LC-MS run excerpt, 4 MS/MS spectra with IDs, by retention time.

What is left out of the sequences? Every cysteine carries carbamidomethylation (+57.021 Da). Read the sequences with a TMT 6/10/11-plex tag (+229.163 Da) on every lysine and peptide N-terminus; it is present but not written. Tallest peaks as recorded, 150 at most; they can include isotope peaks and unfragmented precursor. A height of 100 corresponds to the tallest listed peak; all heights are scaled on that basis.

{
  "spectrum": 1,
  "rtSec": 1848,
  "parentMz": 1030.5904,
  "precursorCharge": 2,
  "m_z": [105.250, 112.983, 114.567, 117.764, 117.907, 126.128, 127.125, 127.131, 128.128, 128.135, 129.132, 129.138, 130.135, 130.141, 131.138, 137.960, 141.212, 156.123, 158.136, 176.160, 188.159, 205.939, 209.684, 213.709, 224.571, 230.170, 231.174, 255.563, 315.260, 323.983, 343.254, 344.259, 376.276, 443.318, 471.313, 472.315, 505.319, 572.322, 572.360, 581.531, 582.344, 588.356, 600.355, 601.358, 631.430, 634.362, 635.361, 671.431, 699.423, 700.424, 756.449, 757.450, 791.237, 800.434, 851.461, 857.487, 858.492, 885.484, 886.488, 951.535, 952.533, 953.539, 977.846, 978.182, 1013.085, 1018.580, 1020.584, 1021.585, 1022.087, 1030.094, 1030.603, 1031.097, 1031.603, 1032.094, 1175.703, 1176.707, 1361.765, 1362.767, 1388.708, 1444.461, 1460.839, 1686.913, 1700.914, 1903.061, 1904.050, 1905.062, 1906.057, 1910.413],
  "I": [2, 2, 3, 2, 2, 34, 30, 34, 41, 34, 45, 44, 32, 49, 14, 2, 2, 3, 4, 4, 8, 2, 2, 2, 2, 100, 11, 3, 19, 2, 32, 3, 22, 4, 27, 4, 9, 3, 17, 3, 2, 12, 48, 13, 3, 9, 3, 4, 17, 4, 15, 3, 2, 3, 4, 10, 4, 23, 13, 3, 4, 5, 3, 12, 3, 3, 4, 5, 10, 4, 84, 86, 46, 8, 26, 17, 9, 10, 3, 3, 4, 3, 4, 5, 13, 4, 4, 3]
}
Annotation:
mz,ion
230.170,intact tag
1031.097,p 2+ isotope
1030.603,p 2+
130.141,reporter ion
600.355,b3
1031.603,p 2+ 2nd isotope
129.132,reporter ion
129.138,reporter ion
128.128,reporter ion
126.128,reporter ion
127.131,reporter ion
128.135,reporter ion
343.254,b1
130.135,reporter ion
127.125,reporter ion
471.313,b2
1175.703,y6
885.484,b6
376.276,y1
315.260,a1
699.423,b4
1176.707,y6 isotope
572.360,a3
756.449,b5
131.138,reporter ion
601.358,b3 isotope
886.488,b6 isotope
588.356,y6 2+
231.174,intact tag isotope
857.487,a6
1362.767,y8 isotope
1022.087,p-NH3 2+
505.319,y2
1361.765,y8
634.362,y3
1021.585,p-H2O 2+
671.431,a4
1460.839,y9
1700.914,y11-NH3
700.424,b4 isotope
443.318,a2
858.492,a6 isotope
472.315,b2 isotope
344.259,b1 isotope
757.450,b5 isotope
635.361,y3 isotope
800.434,internal PSKEE
582.344,b3-H2O
Leading candidate: IQEVGEPSKEEK
Confidence in the match: 90%
Share of listed intensity explained: 88%
Stretches of unproven order: P7-K9

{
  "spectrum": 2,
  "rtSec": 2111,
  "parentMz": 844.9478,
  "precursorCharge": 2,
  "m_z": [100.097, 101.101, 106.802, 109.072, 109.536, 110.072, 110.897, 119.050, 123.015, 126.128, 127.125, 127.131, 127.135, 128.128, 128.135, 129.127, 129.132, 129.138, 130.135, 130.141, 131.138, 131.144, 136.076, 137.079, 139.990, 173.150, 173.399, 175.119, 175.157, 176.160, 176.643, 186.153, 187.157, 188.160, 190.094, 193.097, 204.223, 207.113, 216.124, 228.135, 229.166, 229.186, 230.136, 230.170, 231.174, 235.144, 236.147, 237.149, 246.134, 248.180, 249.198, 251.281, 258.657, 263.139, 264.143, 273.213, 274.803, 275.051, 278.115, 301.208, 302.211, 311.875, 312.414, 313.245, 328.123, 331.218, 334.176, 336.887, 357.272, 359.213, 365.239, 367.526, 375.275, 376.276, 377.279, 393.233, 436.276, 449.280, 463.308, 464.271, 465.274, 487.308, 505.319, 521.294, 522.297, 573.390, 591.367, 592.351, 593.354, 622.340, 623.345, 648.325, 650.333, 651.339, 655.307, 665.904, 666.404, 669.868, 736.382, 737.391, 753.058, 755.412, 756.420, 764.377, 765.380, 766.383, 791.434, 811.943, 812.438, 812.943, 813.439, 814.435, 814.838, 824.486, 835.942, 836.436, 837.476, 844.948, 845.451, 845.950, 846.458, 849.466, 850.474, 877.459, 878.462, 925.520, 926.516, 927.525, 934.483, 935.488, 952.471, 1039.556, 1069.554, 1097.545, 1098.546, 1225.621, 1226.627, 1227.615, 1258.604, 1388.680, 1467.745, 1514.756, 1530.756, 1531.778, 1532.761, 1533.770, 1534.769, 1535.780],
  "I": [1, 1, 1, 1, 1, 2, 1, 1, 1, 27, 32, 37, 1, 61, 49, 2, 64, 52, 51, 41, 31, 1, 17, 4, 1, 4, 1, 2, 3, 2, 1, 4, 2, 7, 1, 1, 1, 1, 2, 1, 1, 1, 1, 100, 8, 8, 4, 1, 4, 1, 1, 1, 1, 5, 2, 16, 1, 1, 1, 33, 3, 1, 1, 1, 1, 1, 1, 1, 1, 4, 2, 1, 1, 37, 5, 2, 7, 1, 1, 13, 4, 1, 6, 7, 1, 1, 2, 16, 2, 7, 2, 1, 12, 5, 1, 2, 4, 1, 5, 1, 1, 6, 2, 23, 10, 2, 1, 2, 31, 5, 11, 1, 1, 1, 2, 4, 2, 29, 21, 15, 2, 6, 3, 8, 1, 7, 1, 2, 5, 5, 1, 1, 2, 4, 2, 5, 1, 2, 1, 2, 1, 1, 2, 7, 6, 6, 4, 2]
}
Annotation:
mz,ion
230.170,intact tag
129.132,reporter ion
128.128,reporter ion
129.138,reporter ion
130.135,reporter ion
128.135,reporter ion
130.141,reporter ion
127.131,reporter ion
376.276,y1
301.208,b1
127.125,reporter ion
131.138,reporter ion
812.438,y5
844.948,p 2+
126.128,reporter ion
764.377,b5
845.451,p 2+ isotope
136.076,immonium Y
592.351,y3
273.213,a1
845.950,p 2+ 2nd isotope
464.271,b2
650.333,b4
813.439,y5 isotope
765.380,b5 isotope
231.174,intact tag isotope
877.459,b6
436.276,a2
521.294,b3
925.520,y6
622.340,a4
505.319,y2
755.412,y4
849.466,a6
934.483,b7
651.339,b4 isotope
377.279,y1 isotope
736.382,a5
1225.621,y9
935.488,b7 isotope
137.079,immonium Y isotope
836.436,p-NH3 2+
1097.545,b8
465.274,b2 isotope
302.211,b1 isotope
850.474,a6 isotope
1098.546,b8 isotope
129.127,reporter ion
846.458,p 2+ 3rd isotope
593.354,y3 isotope
766.383,b5 2nd isotope
1388.680,y10
756.420,y4 isotope
835.942,p-H2O 2+
1069.554,a8
623.345,a4 isotope
814.435,y5 2nd isotope
1039.556,y7
131.144,reporter ion
1226.627,y9 isotope
487.308,y2-H2O
522.297,b3 isotope
926.516,y6 isotope
878.462,b6 isotope
737.391,a5 isotope
334.176,internal IGY
228.135,internal NI
127.135,reporter ion
Leading candidate: AYGENIGYSEK
Confidence in the match: 99%
Share of listed intensity explained: 86%
Stretches of unproven order: none

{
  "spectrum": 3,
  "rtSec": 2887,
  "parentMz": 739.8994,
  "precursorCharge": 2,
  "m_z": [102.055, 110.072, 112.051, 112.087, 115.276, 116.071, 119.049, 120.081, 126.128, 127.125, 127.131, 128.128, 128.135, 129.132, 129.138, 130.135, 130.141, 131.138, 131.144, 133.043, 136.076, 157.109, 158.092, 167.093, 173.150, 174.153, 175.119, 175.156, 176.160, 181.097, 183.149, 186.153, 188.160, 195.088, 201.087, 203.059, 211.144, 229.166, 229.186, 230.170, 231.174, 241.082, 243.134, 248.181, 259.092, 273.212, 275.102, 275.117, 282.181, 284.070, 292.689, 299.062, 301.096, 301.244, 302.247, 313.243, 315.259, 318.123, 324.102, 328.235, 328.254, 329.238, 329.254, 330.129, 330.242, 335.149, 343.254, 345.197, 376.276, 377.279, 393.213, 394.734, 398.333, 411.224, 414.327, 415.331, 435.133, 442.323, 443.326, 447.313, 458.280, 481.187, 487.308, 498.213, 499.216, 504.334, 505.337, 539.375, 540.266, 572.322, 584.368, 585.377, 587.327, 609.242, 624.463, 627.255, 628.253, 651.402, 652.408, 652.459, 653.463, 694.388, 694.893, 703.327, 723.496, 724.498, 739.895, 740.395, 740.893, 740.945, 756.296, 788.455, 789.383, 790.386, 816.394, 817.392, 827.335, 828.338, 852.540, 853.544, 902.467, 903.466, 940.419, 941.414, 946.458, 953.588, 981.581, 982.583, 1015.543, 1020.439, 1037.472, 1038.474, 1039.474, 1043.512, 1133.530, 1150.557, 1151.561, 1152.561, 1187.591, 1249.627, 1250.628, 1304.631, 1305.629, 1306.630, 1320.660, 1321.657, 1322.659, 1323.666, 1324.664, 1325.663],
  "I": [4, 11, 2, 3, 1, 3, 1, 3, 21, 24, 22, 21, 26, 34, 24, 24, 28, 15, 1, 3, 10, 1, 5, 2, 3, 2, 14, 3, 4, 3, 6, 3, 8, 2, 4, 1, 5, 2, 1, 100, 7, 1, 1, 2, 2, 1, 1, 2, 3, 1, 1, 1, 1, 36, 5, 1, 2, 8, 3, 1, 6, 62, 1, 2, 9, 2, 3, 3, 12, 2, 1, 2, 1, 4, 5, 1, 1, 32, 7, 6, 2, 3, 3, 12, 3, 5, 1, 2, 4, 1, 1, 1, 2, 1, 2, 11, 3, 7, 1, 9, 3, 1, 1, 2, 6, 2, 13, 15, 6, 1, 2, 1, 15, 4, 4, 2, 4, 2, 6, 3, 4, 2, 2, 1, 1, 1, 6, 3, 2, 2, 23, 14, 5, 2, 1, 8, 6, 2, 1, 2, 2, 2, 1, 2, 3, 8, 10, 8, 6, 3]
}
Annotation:
mz,ion
230.170,intact tag
329.238,b1
301.244,a1
129.132,reporter ion
442.323,b2
130.141,reporter ion
128.135,reporter ion
130.135,reporter ion
129.138,reporter ion
127.125,reporter ion
1037.472,y8
127.131,reporter ion
126.128,reporter ion
128.128,reporter ion
740.395,p 2+ isotope
131.138,reporter ion
175.119,y1
1038.474,y8 isotope
739.895,p 2+
498.213,y3
627.255,y4
136.076,immonium Y
330.242,b1 isotope
652.459,b4
1150.557,y9
318.123,y2-NH3
231.174,intact tag isotope
443.326,b2 isotope
1151.561,y9 isotope
740.893,p 2+ 2nd isotope
183.149,internal LP-CO
981.581,b7
852.540,b6
723.496,b5
414.327,a2
158.092,y1-NH3
1039.474,y8 2nd isotope
211.144,internal LP
302.247,a1 isotope
102.055,immonium E
201.087,internal AE
411.224,internal PLAE
827.335,y6
540.266,internal PLAEE
133.043,immonium C(cam)
282.181,internal PLA
499.216,y3 isotope
982.583,b7 isotope
853.544,b6 isotope
112.087,immonium R-NH3
481.187,y3-NH3
324.102,internal YC
628.253,y4 isotope
653.463,b4 isotope
940.419,y7
724.498,b5 isotope
335.149,y2
828.338,y6 isotope
1152.561,y9 2nd isotope
330.129,internal AEE
624.463,a4
539.375,b3
1020.439,y8-NH3
259.092,internal EE
703.327,internal PLAEEY
756.296,y5
941.414,y7 isotope
1133.530,y9-NH3
415.331,a2 isotope
609.242,y4-H2O
241.082,internal EE-H2O
157.109,y1-H2O
953.588,a7
131.144,reporter ion
Leading candidate: VLPLAEEYCR
Confidence in the match: 99%
Share of listed intensity explained: 78%
Stretches of unproven order: none

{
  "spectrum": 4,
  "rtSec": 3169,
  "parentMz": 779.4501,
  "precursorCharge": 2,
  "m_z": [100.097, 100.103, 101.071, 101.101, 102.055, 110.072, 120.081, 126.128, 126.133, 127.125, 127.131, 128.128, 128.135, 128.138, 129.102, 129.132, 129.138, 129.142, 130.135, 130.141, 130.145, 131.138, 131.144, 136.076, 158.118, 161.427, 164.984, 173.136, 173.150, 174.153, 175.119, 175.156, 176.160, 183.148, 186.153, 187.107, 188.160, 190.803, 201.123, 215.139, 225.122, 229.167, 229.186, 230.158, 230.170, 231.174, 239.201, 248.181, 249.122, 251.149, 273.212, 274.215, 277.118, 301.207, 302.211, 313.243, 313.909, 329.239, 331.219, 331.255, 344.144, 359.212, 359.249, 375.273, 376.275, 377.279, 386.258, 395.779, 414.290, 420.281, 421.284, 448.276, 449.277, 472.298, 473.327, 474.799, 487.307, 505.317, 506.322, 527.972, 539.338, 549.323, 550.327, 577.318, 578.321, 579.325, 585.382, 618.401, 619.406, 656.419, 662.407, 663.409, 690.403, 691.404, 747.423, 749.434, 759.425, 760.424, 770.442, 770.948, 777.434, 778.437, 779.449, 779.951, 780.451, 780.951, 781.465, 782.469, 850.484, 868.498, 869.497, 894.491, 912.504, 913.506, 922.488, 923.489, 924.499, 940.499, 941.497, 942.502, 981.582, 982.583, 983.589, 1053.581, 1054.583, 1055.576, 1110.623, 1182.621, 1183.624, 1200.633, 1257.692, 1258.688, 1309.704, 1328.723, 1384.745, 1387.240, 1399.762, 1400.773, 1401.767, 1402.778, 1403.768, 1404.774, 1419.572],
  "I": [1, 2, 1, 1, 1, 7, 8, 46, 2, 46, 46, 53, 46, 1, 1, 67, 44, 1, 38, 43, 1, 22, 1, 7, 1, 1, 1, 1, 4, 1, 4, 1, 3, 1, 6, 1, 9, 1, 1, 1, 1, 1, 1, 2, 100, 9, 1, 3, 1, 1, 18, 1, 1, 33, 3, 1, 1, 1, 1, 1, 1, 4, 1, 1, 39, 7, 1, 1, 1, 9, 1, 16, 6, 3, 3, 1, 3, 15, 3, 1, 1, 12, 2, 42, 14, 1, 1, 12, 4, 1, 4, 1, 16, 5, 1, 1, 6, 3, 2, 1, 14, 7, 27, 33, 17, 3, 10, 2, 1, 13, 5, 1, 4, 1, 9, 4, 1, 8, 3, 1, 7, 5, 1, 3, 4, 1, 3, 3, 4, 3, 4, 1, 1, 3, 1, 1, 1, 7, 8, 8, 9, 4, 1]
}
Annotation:
mz,ion
230.170,intact tag
129.132,reporter ion
128.128,reporter ion
127.131,reporter ion
128.135,reporter ion
127.125,reporter ion
126.128,reporter ion
129.138,reporter ion
130.141,reporter ion
577.318,b3
376.275,y1
130.135,reporter ion
779.951,p 2+ isotope
301.207,b1
779.449,p 2+
131.138,reporter ion
273.212,a1
780.451,p 2+ 2nd isotope
448.276,b2
690.403,b4
505.317,y2
777.434,b5
578.321,b3 isotope
868.498,y5
618.401,y3
549.323,a3
781.465,y4
420.281,a2
922.488,b6-H2O
231.174,intact tag isotope
940.499,b6
120.081,immonium F
981.582,y6
377.279,y1 isotope
778.437,b5 isotope
136.076,immonium Y
449.277,b2 isotope
759.425,b5-H2O
869.497,y5 isotope
982.583,y6 isotope
691.404,b4 isotope
662.407,a4
912.504,a6
1257.692,y8
923.489,b6-H2O isotope
1183.624,b8 isotope
619.406,y3 isotope
1054.583,b7 isotope
302.211,b1 isotope
941.497,b6 isotope
1053.581,b7
1182.621,b8
506.322,y2 isotope
760.424,b5-H2O isotope
1110.623,y7
487.307,y2-H2O
780.951,p 2+ 3rd isotope
770.442,p-H2O 2+
782.469,y4 isotope
550.327,a3 isotope
126.133,reporter ion
1258.688,y8 isotope
942.502,b6 2nd isotope
850.484,y5-H2O
983.589,y6 2nd isotope
359.249,y1-NH3
274.215,a1 isotope
102.055,immonium E
277.118,internal FE
770.948,p-H2O 2+ isotope
913.506,a6 isotope
128.138,reporter ion
131.144,reporter ion
924.499,b6-H2O 2nd isotope
130.145,reporter ion
579.325,b3 2nd isotope
201.123,internal LS
421.284,a2 isotope
663.409,a4 isotope
749.434,a5
129.142,reporter ion
249.122,internal FE-CO
Leading candidate: AFELSYLEK
Confidence in the match: 99%
Share of listed intensity explained: 89%
Stretches of unproven order: none

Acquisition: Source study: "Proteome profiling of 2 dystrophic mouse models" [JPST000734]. The sample derives from Mus musculus. The protein sample was treated with trypsin for digestion. For these measurements the instrument was Q Exactive and fragmentation was done by HCD.